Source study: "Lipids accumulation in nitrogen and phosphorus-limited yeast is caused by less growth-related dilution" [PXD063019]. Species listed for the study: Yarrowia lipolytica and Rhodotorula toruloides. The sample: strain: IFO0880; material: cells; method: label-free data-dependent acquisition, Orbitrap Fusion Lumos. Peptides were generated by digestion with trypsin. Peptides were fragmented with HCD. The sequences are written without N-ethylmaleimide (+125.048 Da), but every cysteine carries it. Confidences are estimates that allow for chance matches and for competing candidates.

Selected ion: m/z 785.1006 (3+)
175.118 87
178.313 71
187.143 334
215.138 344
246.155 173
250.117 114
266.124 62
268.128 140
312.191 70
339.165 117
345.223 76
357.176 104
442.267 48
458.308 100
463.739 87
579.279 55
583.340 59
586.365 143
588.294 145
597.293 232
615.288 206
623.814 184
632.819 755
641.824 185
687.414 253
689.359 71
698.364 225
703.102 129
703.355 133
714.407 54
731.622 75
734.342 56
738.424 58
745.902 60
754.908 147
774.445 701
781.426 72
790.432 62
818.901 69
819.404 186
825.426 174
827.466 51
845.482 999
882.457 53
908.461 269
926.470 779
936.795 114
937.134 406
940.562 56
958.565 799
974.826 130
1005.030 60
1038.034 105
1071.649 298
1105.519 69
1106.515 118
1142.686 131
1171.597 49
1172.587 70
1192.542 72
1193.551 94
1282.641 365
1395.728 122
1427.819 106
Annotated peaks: y1 +R at 175.12, y2 +A at 246.16, y3 +V at 345.22, y4 +L at 458.31, y5 +Q at 586.37, y6 +T at 687.41, y7 +S at 774.45, y8 +A at 845.48, y9 +L at 958.57, y10 +I at 1071.65, y11 +A at 1142.69, y14 +PST at 1427.82, y14++ at 714.41, b2 +HQ at 266.12, b5 +FTT at 615.29, b7 +PL at 825.43, b8 +T at 926.47, b8++ at 463.74, b12 at 1282.64, b12++ at 641.82, b13 +I at 1395.73, b13++ at 698.36, b14++ +L at 754.91, b15++ +A at 790.43, b19++ at 1005.03, y8-H2O at 827.47, y9-H2O at 940.56, b8-H2O at 908.46, b11-H2O++ at 597.29, b12-H2O++ at 632.82, b13-H2O++ at 689.36, b14-H2O++ at 745.90, b15-H2O++ at 781.43, internal LT-CO at 187.14, internal LT at 215.14, internal TPL at 312.19, internal PSTA at 357.18, internal TQLV at 442.27, internal PSTAIL at 583.34
Peptide matches:
  HQFTTPLTPSTAILASTQLVAR: 0.99
PTMs: none
Calculated monoisotopic mass: 2352.2801 Da
Error: -0.1 ppm
Share of listed intensity explained: 76%
Bond coverage: 15 of 21
Residues whose order the peaks leave open: H1-Q2, F3-T5, P6-L7, P9-T11